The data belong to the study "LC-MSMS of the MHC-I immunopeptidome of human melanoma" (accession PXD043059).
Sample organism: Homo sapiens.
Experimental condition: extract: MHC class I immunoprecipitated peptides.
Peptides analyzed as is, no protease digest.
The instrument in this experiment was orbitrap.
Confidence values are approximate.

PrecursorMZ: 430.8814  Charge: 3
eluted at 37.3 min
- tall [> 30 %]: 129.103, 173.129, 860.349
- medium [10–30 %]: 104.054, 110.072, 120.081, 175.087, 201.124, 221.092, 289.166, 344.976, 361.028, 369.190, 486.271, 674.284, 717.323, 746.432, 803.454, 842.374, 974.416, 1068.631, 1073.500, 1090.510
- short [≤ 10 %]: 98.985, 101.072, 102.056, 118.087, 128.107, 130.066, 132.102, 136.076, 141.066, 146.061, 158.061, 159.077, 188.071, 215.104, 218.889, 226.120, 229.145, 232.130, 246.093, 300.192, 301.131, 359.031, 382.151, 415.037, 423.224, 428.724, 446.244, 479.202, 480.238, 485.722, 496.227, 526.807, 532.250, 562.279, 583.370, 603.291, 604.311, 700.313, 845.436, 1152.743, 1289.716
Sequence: SLMNKNAYHNV, 0.99
PTMs: none
Calculated monoisotopic mass: 1289.6187 Da
Intensity explained: 38%
Cleavages seen: 9 of 10
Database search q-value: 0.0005
Protein: Type 2 lactosamine alpha-2,3-sialyltransferase (ST3GAL6, Q9Y274)
Location: 299-309
Peak labels: a2 173.13 | y9 1090.51 | immonium H 110.07 | immonium M 104.05 | b2 201.12 | y9-NH3 1073.50 | y6 717.32 | y3 369.19 | immonium Y 136.08 | y8^2 480.24 | y2-NH3 215.10 | y2 232.13 | y5 603.29 | y7 845.44 | y7^2 423.22 | y4 532.25 | y6-NH3 700.31 | y1 118.09